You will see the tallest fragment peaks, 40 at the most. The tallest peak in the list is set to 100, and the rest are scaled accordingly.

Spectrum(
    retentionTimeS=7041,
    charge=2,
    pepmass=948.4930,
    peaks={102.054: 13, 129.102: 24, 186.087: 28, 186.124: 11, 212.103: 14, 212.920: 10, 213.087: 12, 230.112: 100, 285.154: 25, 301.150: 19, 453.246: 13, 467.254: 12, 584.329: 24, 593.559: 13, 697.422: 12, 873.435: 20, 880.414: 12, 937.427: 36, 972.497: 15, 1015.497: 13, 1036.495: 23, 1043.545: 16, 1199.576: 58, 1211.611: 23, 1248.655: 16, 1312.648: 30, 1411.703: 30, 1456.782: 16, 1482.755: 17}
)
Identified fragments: 880.414 [y8], 937.427 [y9 +G], 1036.495 [y10 +V], 1199.576 [y11 +Y], 1312.648 [y12 +L], 1411.703 [y13 +V], 1482.755 [y14 +A], 584.329 [b7], 697.422 [b8 +L], 129.102 [y1-H2O], 873.435 [y9-CH4SO], 972.497 [y10-CH4SO], 467.254 [b6-H2O], 212.103 [int AAS-H2O], 230.112 [int AAS], 285.154 [int GGVA], 301.150 [int SGGV], 102.054 [Imm-E]
Proposed peptide: LSGGVAVLYVGAASEVEM[Oxidation]K
Certainty: probable
PTMs: oxidation on M18 | Monoisotopic mass: 1894.9710 Da | Mass error: +0.2 ppm | Intensity explained: 74% | Cleavages seen: 7 of 18 | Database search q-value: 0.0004

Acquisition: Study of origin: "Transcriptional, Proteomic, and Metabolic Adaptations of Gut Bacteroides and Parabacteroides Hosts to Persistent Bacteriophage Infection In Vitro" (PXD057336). Pellets and lyophilized supernatants were lysed in SDS/TEAB, reduced with DTT, alkylated with IAA and trypsin-digested on S-Trap columns. 1D nanoLC-MS/MS ran on a 75 cm C18 column with a 140 min gradient on an Orbitrap Exploris 480, top-15 DDA. The protease used was trypsin. Note that the data were acquired on Orbitrap Exploris 480 with HCD fragmentation.